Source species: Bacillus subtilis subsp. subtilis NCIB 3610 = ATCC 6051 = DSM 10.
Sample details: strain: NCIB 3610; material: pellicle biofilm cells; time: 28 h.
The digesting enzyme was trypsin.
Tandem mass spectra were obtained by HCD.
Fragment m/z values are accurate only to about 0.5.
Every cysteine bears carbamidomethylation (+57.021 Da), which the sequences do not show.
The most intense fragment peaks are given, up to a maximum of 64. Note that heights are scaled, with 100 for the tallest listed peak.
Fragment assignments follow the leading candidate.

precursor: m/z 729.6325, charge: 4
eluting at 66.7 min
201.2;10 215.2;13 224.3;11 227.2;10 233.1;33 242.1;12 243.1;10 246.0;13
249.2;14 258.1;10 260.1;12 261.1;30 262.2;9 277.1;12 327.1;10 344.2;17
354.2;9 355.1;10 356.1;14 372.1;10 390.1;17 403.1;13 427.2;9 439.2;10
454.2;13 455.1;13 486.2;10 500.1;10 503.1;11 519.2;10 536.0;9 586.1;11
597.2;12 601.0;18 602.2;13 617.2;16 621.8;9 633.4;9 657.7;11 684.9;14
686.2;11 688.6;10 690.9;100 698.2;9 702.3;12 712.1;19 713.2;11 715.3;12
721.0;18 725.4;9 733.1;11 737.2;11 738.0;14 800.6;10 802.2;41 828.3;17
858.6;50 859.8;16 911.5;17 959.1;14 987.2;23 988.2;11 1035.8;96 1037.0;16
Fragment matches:
246.0 y2 +AR
454.2 y4 +AH
828.3 y7 +KFV
737.2 y13^2+
1035.8 y19^2+
690.9 y19^3+
261.1 b2 +LF
390.1 b3 +E
503.1 b4 +L
372.1 b3-H2O
715.3 b6-H2O
233.1 a2
802.2 y14^2+ or b14^2+
858.6 b15^2+ or y15^2+
987.2 y18^2+ or b18^2+
Possible sequences:
* LFELETIPGSLIECIAEGDKFVAHAR 99%
Mods: only the fixed ones | Monoisotopic mass: 2914.4899 Da | Matched intensity: 45% | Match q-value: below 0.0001 | Protein's organism: Bacillus subtilis | Precursor neutral mass: 2914.501 Da | Order not fixed by the main ion series: L1-F2, E5-I7, P8-E13, C14-D19, K20-V22, A23-H24, A25-R26